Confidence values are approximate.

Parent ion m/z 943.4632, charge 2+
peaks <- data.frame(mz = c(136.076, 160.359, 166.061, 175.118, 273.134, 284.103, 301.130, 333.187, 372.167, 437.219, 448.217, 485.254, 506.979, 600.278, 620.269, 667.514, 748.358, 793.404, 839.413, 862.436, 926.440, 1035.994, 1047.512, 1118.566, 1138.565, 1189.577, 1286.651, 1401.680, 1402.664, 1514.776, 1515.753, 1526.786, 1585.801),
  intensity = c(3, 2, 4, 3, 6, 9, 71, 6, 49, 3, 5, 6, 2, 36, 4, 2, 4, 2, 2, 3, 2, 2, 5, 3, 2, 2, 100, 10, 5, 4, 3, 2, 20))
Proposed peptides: {"YHALDPAAWLKGDDSAR": "99%"}
Formula: C84H124N24O26
Source protein: DUF354 domain-containing protein (NVIE_007600, A0A060HE89)
Protein positions: 141-157
Taxon: Nitrososphaera viennensis
Precursor neutral mass: 1884.912 Da
Order taken from the database: Y1-H2, W9-L10, G12-D13, S15-A16
Labelled peaks: 136.076 is imm. Y; 175.118 is y1+; 273.134 is a2+; 301.130 is b2+; 333.187 is y3+; 372.167 is b3+; 448.217 is y4+; 485.254 is b4+; 600.278 is b5+; 620.269 is y6+; 748.358 is y7+; 793.404 is y15++; 839.413 is b8+; 1047.512 is y9+; 1118.566 is y10+; 1138.565 is b10+; 1189.577 is y11+; 1286.651 is y12+; 1401.680 is y13+; 1514.776 is y14+; 1585.801 is y15+

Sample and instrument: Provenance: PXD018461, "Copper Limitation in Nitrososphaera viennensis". The sample was taken from Nitrososphaera viennensis EN76. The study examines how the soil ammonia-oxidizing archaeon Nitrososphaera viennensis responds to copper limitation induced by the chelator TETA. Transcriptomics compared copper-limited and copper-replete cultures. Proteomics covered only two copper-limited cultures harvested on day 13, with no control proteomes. Sample conditions: strain: EN76; material: cells; treatment: copper limitation (TETA chelator); time: 13 days; extract: TRIzol protein extract. Digestion protease: trypsin. Mass spectrometer used: Q Exactive Plus. These are deconvoluted peaks, so an ion of higher charge, the precursor included, can appear at its 1+ m/z.